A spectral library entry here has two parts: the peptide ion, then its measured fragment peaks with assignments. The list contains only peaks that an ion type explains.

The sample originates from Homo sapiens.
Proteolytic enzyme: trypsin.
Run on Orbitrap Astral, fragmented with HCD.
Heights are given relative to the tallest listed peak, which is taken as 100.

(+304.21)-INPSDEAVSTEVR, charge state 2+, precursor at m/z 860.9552
#1 mz 158.094 intens 25.2 [y1-NH3]
#2 mz 175.120 intens 35.6 [y1]
#3 mz 257.162 intens 11.9 [y2-NH3]
#4 mz 274.189 intens 30.6 [y2]
#5 mz 305.213 intens 33.1 [cleaved tag]
#6 mz 390.303 intens 44.1 [a1]
#7 mz 418.298 intens 70.8 [b1]
#8 mz 761.410 intens 48.0 [y7]
#9 mz 831.453 intens 34.5 [b5]
#10 mz 851.946 intens 28.5 [parent-H2O²⁺]
#11 mz 872.445 intens 20.3 [y8-H2O]
#12 mz 890.469 intens 100.0 [y8]
#13 mz 1189.561 intens 63.5 [y11]
#14 mz 1303.604 intens 45.1 [y12]
Estimated confidence: 99%